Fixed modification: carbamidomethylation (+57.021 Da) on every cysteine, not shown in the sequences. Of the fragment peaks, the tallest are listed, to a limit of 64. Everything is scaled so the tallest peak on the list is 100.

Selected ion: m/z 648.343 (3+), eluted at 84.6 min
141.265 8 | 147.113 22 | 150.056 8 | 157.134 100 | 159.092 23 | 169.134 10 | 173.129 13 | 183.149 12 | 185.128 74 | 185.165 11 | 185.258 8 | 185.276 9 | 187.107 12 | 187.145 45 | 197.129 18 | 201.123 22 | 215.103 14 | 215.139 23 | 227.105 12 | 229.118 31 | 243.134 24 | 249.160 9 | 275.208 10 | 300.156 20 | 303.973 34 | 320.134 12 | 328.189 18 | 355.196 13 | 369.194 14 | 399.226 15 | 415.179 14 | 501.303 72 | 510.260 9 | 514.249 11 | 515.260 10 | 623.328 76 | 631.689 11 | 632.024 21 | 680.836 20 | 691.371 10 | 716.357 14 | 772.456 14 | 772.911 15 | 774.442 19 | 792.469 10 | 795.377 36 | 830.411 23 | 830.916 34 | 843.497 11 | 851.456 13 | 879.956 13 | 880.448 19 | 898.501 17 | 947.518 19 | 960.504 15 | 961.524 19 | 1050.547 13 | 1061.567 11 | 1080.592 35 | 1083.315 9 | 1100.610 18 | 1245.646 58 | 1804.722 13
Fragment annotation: {"147.113": "y1 +K", "275.208": "y2 +K", "501.303": "y4 +PE", "774.442": "y7 +SSV", "960.504": "y8 +W", "1061.567": "y9 +T", "1245.646": "y11 +PS", "623.328": "y11²⁺", "680.836": "y12²⁺ +D", "716.357": "y13²⁺ +A", "772.911": "y14²⁺ +L", "830.411": "y15²⁺ +D", "879.956": "y16²⁺ +V", "185.128": "b2 +AL", "399.226": "b4 +VD", "157.134": "a2", "169.134": "int VP-CO", "187.107": "int SV", "197.129": "int VP", "201.123": "int DL-CO", "215.103": "int VD", "227.105": "int PE", "229.118": "int DL", "300.156": "int DLA", "328.189": "int LVD", "355.196": "int PEK", "415.179": "int DLAD", "159.092": "Imm-W", "830.916": "y15²⁺+i"}
Ranked matches:
1. ALVDLADPSTWSSVPEKK, probability 99%
Modifications: none
Elemental formula: C87H139N21O29
Cleavages seen: 12 of 17
Protein's organism: Bos taurus
Neutral mass: 1942.007 Da
Order taken from the database: A1-L2, P8-S9, S12-V14, P15-E16

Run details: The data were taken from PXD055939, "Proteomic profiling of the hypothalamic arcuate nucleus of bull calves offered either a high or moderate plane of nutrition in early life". This one is from Bos taurus. The sample: material: hypothalamic arcuate nucleus. Digestion of the proteins employed trypsin. Data were collected with HCD fragmentation on Q Exactive HF.